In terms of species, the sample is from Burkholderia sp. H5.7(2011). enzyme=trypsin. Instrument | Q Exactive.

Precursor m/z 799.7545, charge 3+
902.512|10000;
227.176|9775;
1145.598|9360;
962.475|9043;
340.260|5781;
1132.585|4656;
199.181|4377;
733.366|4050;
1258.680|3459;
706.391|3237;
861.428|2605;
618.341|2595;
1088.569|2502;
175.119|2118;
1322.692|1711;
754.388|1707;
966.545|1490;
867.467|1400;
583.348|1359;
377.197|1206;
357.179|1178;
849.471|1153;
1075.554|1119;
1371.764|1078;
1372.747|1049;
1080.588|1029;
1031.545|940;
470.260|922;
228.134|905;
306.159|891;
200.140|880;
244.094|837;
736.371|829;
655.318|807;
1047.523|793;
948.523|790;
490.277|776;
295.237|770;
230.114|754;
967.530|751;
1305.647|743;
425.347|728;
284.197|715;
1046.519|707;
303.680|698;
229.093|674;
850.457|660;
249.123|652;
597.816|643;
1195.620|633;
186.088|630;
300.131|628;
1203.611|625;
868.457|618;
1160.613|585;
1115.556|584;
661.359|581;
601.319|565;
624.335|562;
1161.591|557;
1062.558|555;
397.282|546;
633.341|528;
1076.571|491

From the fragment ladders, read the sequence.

The 3+ precursor ion, m/z 799.7545, has neutral mass 2396.242 Da.

Reading the y ions from the C-terminus, with water plus a proton (19.018) as the start:
y1 175.119: +156.101 = R
y2 306.159: +131.040 = M
y3 377.197: +71.038 = A
y4 490.277: +113.080 = L/I
y5 618.341: +128.064 = Q
y6 733.366: +115.025 = D
y7 861.428: +128.062 = Q
y8 962.475: +101.047 = T
y9 1075.554: +113.079 = L/I
y10 1132.585: +57.031 = G
y11 1203.611: +71.026 = A
Taking the last y ion from MH+ leaves 1193.64 = a gap, left open

b ions in order from the N-terminus, measured from a proton (1.007):
b? 655.318: +654.311 = a gap, left open
b? 754.388: +99.070 = V
b? 867.467: +113.079 = L/I
b? 966.545: +99.078 = V
b? 1080.588: +114.043 = N
b? 1322.692: +242.104 = a gap, perhaps N + Q

Across the two ladders, b 1080.588 to the complement of y 1203.611: 114.06 = N

Sequence with mass gaps: [654.311 Da]VLVNNAGLTQDQLAMR. Any L could be I.

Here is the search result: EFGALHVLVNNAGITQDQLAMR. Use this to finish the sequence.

654.311 = EFGALH (calculated 654.313)
Whole peptide: calculated 2396.227 Da, measured 2396.242.

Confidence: very strong
Peak identities:
175.119 → y1
249.123 → a2
300.131 → int. NNA
306.159 → y2
357.179 → int. DQL
377.197 → y3
490.277 → y4
597.816 → b11++
601.319 → y5-NH3
618.341 → y5
624.335 → b12-H2O++
633.341 → b12++
655.318 → b6
733.366 → y6
736.371 → b7-H2O
754.388 → b7
849.471 → b8-H2O
861.428 → y7
867.467 → b8
948.523 → b9-H2O
962.475 → y8
966.545 → b9
1062.558 → b10-H2O
1075.554 → y9
1080.588 → b10
1115.556 → y10-NH3
1132.585 → y10
1203.611 → y11
1305.647 → b13-NH3
1322.692 → b13